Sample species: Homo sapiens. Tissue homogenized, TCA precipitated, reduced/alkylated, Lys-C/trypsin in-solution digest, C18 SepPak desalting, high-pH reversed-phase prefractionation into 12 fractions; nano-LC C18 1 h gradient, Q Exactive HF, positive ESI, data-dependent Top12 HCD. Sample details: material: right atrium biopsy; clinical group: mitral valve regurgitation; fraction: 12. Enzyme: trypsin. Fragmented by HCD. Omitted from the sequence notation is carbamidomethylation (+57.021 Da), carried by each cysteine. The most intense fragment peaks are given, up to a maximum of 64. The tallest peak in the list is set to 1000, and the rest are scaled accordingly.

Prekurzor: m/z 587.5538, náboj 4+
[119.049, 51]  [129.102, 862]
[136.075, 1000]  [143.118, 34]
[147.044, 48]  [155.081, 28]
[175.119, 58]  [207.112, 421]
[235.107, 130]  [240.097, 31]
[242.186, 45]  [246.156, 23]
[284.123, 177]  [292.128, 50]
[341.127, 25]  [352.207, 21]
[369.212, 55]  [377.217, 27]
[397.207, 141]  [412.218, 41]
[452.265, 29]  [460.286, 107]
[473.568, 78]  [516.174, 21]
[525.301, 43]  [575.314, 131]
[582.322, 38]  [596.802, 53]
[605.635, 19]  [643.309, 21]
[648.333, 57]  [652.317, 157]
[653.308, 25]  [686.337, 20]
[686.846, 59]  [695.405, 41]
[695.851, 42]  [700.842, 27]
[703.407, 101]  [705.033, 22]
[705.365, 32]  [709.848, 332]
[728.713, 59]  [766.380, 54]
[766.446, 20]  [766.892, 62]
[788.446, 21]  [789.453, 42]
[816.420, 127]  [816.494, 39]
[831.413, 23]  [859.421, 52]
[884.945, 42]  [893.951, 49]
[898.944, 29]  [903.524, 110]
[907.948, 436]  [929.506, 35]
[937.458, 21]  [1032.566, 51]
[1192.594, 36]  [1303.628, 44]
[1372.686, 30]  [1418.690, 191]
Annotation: {"175.119": "y1", "246.156": "y2", "460.286": "y4", "575.314": "y5", "703.407": "y6", "352.207": "y6++", "816.494": "y7", "903.524": "y8", "452.265": "y8++", "1032.566": "y9", "1192.594": "y10", "596.802": "y10++", "1418.690": "y12", "709.848": "y12++", "473.568": "y12+++", "859.421": "y15++", "907.948": "y16++", "605.635": "y16+++", "648.333": "y17+++", "705.033": "y19+++", "728.713": "y20+++", "235.107": "b2", "292.128": "b3", "816.420": "b8", "929.506": "b9", "1303.628": "y11-H2O", "652.317": "y11-H2O++", "700.842": "y12-H2O++", "898.944": "y16-H2O++", "207.112": "a2", "155.081": "int PG", "242.186": "int LK", "284.123": "int PGE", "397.207": "int PGEL", "412.218": "int KPGE", "516.174": "int PT[Formyl]CE", "136.075": "Y immonium", "705.365": "y19+++ iso1"}
Suggested sequence: YAGLKPGELPT[Formyl]CESLKDTIAR
Assignment confidence: fairly confident, 90%
Chemical formula: C102H167N27O34S
Share of listed intensity explained: 72%
Bond coverage: 17 of 20
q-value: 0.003
From protein: Phosphoglycerate mutase 2 (PGAM2, P15259)
Location: 142-162
Species: Homo sapiens
Neutral mass: 2346.186 Da
Order taken from the database: G7-E8, P10-T11, T18-I19